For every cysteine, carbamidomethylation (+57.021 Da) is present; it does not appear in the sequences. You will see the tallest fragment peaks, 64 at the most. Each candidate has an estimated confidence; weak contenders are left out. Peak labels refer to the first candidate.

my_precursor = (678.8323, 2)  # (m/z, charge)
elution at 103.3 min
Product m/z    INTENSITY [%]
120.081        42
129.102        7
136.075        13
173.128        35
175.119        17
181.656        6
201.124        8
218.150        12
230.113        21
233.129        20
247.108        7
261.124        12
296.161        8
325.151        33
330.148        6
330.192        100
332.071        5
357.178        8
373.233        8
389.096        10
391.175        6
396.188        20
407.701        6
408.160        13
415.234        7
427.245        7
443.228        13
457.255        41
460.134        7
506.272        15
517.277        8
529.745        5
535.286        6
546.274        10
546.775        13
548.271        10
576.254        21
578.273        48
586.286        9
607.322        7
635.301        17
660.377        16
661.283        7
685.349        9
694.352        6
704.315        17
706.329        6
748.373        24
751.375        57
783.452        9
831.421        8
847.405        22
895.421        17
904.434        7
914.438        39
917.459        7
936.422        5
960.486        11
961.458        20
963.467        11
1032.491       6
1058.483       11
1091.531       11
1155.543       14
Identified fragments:
120.081  F immonium
136.075  Y immonium
175.119  y1
296.161  b3
357.178  int. STPA
415.234  a4
443.228  b4
506.272  y4
607.322  y5
694.352  y6
751.375  y7
914.438  y8
Candidate peptides:
#1 [Gln->pyro-Glu]-QIAFYGSTPAYR [98%]
Error: -0.7 ppm | Bond coverage: 7 of 11 | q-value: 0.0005 | Protein match: Uncharacterized protein Rv1360 (Rv1360, P9WM03) | Protein's organism: Mycobacterium tuberculosis | Neutral mass: 1355.650 Da

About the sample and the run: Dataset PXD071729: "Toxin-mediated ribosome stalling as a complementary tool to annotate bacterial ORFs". Sample species: Mycobacterium tuberculosis H37Rv. Enzyme: trypsin. The instrument in this experiment was Orbitrap Eclipse.